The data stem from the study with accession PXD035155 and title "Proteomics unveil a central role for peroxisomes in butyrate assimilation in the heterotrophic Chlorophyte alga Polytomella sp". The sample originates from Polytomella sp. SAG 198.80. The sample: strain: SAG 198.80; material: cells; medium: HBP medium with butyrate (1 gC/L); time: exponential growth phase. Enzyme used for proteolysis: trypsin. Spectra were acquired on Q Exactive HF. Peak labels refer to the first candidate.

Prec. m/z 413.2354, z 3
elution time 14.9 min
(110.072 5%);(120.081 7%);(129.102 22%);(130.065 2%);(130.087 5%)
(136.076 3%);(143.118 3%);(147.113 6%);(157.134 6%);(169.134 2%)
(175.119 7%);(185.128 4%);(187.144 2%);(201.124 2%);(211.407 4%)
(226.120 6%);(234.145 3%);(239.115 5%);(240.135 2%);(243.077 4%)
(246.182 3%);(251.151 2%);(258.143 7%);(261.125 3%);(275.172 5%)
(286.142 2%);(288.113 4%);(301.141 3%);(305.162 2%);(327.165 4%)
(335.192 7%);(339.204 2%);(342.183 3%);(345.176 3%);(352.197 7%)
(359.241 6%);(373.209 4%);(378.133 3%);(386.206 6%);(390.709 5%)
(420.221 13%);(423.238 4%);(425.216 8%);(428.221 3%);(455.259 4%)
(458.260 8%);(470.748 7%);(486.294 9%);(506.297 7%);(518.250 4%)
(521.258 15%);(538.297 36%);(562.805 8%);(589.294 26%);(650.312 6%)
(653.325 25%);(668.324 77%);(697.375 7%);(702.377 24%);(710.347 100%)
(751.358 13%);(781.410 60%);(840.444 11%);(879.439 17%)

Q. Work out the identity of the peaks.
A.
mz,ion
147.11,y1 +K
275.17,y2 +Q
589.29,y5 +ADQ
702.38,y6 +L
420.22,y7++ +H
470.75,y8++ +T
562.81,y10++ +AL
185.13,b2 +LA
129.10,y1-H2O
130.09,y1-NH3
258.14,y2-NH3
386.21,y3-NH3
286.14,y5-H2O++
157.13,a2
110.07,immonium H

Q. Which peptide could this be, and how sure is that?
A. LALTHLADQQK
How sure: 99%